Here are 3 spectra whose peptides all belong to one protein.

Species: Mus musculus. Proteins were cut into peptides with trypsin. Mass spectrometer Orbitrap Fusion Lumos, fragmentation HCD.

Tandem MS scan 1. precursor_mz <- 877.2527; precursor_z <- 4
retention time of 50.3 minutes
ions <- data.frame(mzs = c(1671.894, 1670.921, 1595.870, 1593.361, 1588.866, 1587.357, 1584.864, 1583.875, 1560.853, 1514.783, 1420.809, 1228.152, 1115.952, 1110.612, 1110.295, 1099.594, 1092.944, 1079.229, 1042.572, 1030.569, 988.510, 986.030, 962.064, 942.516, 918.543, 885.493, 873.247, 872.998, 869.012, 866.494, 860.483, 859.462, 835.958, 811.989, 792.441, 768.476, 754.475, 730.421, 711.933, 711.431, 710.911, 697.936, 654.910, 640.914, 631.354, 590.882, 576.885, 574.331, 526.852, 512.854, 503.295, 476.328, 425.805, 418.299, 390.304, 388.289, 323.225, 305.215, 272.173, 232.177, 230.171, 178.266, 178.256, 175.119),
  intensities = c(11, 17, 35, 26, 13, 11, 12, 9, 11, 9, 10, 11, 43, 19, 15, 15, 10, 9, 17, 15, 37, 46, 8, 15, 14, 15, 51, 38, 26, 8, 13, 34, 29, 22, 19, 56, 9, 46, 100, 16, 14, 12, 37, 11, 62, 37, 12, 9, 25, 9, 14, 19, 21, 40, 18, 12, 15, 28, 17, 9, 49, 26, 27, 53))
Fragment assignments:
175.119 y1 +R
503.295 y5
574.331 y6 +A
631.354 y7 +G
730.421 y8 +V
859.462 y9 +E
988.510 y10 +E
1420.809 y11 +K[+304.2071]
710.911 y11(2+)
1583.875 y12 +Y
792.441 y12(2+)
1670.921 y13 +S
835.958 y13(2+)
885.493 y14(2+) +V
942.516 y15(2+) +N
986.030 y16(2+) +S
1042.572 y17(2+) +I
1099.594 y18(2+) +N
418.299 b1 +[+304.2071]-I
425.805 b2(2+) +K[+304.2071]
476.328 b3(2+) +T
526.852 b4(2+) +T
590.882 b5(2+) +Q
654.910 b6(2+) +Q
711.933 b7(2+) +N
768.476 b8(2+) +I
811.989 b9(2+) +S
869.012 b10(2+) +N
918.543 b11(2+) +V
962.064 b12(2+) +S
390.304 a1
872.998 prec-17(4+)
305.215 tag ion
873.247 prec-17(4+) 13C
Possible identities:
1. [+304.2071]-IK[+304.2071]TTQQNISNVSYK[+304.2071]EEVGAGTAVR [very strong]

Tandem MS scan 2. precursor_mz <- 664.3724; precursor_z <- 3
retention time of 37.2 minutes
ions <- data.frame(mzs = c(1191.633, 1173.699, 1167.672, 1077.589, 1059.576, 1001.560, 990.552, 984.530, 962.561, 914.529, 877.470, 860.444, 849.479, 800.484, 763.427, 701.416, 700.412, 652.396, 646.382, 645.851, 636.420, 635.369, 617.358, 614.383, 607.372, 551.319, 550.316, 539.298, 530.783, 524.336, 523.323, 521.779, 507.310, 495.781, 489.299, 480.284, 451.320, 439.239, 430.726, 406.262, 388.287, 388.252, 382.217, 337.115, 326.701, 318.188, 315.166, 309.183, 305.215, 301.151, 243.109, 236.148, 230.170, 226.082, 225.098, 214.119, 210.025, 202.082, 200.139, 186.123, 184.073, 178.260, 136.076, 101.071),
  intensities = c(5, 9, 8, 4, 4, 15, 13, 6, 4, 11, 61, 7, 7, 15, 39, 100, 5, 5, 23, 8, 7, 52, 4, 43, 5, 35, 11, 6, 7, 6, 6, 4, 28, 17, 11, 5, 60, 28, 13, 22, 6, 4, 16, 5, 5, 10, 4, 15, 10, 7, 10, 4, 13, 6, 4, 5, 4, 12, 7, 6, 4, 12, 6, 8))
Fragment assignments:
451.320 y1 +K[+304.2071]
614.383 y2 +Y
701.416 y3 +S
800.484 y4 +V
914.529 y5 +N
1001.560 y6 +S
406.262 b1 +[+304.2071]-T
507.310 b2 +T
635.369 b3 +Q
763.427 b4 +Q
877.470 b5 +N
990.552 b6 +I
1077.589 b7 +S
1191.633 b8 +N
984.530 y6-17
489.299 b2-18
617.358 b3-18
860.444 b5-17
1059.576 b7-18
607.372 a3
849.479 a5
962.561 a6
184.073 int SN-18
186.123 int NV-28
202.082 int SN
214.119 int NV
243.109 int QN
301.151 int SNV
315.166 int NIS
101.071 Imm-Q
136.076 Imm-Y
305.215 tag ion
Possible identities:
1. [+304.2071]-TTQQNISNVSYK[+304.2071] [very strong]

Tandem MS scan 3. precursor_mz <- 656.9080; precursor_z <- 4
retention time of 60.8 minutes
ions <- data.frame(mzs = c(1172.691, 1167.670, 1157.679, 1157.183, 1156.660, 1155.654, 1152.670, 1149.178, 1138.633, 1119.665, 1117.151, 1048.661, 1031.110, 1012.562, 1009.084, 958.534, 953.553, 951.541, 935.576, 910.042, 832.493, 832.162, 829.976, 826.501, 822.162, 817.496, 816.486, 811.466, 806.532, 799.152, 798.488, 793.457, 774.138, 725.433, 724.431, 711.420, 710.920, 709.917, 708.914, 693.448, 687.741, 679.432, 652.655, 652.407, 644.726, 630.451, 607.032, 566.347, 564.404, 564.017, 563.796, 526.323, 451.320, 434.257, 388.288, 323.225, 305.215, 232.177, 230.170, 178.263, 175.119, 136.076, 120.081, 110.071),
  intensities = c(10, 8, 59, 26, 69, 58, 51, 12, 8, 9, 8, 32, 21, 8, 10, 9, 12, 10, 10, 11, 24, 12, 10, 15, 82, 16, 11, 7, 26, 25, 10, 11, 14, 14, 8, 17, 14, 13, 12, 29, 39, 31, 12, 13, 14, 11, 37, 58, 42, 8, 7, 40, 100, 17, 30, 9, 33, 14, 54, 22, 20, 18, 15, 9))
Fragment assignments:
451.320 y1 +K[+304.2071]
564.404 y2 +I
693.448 y3 +E
806.532 y4 +L
935.576 y5 +E
1048.661 y6 +L
434.257 b1 +[+304.2071]-E
526.323 b5(3+)
564.017 b6(3+) +L
910.042 b7(2+) +E
607.032 b7(3+)
644.726 b8(3+) +L
1031.110 b9(2+) +E
687.741 b9(3+)
725.433 b10(3+) +I
652.407 prec-18(4+)
652.655 prec-17(4+)
136.076 Imm-Y
305.215 tag ion
Possible identities:
1. [+304.2071]-EYK[+304.2071]K[+304.2071]DLELEIK[+304.2071] [very strong]

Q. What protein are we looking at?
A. Nebulette (Nebl, B7ZCI2).

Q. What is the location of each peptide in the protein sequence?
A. EYKKDLELEIK (448-458), IKTTQQNISNVSYKEEVGAGTAVR (583-606), TTQQNISNVSYK (585-596).

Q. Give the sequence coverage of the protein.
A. 3%, that is 35 of 1014 residues.